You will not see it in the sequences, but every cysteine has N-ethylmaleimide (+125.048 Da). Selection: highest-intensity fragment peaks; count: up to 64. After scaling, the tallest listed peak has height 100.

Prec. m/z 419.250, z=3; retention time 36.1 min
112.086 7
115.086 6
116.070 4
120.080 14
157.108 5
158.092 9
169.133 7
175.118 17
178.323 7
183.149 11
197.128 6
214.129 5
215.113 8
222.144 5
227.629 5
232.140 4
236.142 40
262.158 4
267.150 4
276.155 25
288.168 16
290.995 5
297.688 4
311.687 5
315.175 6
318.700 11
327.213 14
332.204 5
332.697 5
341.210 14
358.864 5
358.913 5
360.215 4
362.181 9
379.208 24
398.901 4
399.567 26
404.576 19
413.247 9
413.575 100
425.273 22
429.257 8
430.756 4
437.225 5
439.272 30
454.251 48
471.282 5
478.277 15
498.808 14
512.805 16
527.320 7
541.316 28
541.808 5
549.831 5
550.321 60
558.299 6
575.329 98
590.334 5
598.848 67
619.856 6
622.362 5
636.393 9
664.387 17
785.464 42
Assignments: 112.086 (immonium R-17), 120.080 (immonium F), 157.108 (y(1)-18), 158.092 (b(3)^2+), 169.133 (PV-28 internal), 175.118 (y(1)), 197.128 (PV internal), 214.129 (b(2)), 215.113 (y(2)-17), 227.629 (b(4)-17^2+), 232.140 (y(2)), 236.142 (b(4)^2+), 276.155 (b(5)-17^2+), 288.168 (y(5)^2+), 315.175 (b(3)), 332.204 (b(6)-18^2+), 332.697 (b(6)-17^2+), 341.210 (b(6)^2+), 362.181 (y(3)-17), 379.208 (y(3)), 413.247 (precursor-18^3+), 413.575 (precursor-17^3+), 430.756 (b(8)-17^2+), 439.272 (b(8)^2+), 454.251 (b(4)-17), 471.282 (b(4)), 478.277 (y(4)), 512.805 (b(9)^2+), 541.316 (b(10)^2+), 541.808 (y(10)-17^2+), 550.321 (y(10)^2+), 558.299 (y(5)-17), 575.329 (y(5)), 664.387 (b(6)-17), 785.464 (y(7))
Ranking:
1. RGTRPLPVFGR [99%]
PTMs: none | Molecular formula: C56H94N20O13 | Bond coverage: 9 of 10 | Species: Rhodotorula toruloides | Neutral mass: 1254.728 Da | Residues whose order the peaks leave open: P5-L6

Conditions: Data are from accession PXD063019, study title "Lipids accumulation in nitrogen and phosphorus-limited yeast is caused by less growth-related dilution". The study's record names Yarrowia lipolytica and Rhodotorula toruloides. The sample: strain: IFO0880; material: cells; method: label-free data-dependent acquisition, Orbitrap Fusion Lumos. Cleaved with trypsin. Acquired with HCD fragmentation.